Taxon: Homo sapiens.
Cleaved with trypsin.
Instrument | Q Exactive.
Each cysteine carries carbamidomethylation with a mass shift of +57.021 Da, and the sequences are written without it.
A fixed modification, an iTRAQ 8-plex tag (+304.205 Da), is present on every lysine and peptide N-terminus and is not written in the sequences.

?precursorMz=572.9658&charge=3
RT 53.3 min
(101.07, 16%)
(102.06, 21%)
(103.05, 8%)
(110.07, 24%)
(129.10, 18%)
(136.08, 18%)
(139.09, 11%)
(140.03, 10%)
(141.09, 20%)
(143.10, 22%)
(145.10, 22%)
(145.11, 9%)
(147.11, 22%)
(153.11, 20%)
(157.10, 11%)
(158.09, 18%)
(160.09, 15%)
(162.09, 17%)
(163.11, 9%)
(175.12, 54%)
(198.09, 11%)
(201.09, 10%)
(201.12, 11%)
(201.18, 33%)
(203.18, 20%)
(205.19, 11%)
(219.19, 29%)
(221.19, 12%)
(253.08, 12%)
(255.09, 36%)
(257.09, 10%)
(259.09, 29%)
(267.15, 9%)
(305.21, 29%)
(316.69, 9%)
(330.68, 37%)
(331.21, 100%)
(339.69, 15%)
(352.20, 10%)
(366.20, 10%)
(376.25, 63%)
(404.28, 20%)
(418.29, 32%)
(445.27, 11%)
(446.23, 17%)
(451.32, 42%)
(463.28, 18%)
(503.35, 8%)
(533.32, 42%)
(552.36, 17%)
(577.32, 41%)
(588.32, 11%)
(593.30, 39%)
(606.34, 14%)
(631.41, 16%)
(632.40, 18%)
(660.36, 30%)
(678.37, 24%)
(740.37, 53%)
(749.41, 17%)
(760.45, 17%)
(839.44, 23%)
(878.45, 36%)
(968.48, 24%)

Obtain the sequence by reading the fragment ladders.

In neutral form, the 3+ precursor at m/z 572.9658 has a mass of 1715.876 Da.

We read the y series from the C-terminus, starting from water plus a proton (19.018):
y1 175.12: +156.10 = R
y 331.21: +156.09 = perhaps R, or G + V (order unknown)
y 446.23: +115.02 = D
y 593.30: +147.07 = F
y 740.37: +147.07 = F
y 839.44: +99.07 = V
y 968.48: +129.04 = E
Step from the final y ion to the whole peptide (MH+): 748.40 = a gap (residues unknown)

b ladder from the N-terminus, baseline proton = 1.007:
b1 376.25: +375.24 = A with the terminal +304.21
b2 463.28: +87.03 = S
b3 577.32: +114.04 = N
b4 678.37: +101.05 = T
b5 749.41: +71.04 = A
b6 878.45: +129.04 = E

Partial sequence: ASNTAEVFFD(156.09 Da)R.

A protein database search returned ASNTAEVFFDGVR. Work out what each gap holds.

The gap of 156.09 is GV, calculated 156.090.
Whole peptide: calculated 1715.879 Da, measured 1715.876.

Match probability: 99%
Fragment ions: 102.06: E immonium; 158.09: y1-NH3; 175.12: y1; 305.21: whole tag; 331.21: y3; 376.25: b1; 445.27: b2-H2O; 446.23: y4; 463.28: b2; 577.32: b3; 593.30: y5; 660.36: b4-H2O; 678.37: b4; 740.37: y6; 749.41: b5; 839.44: y7; 878.45: b6; 968.48: y8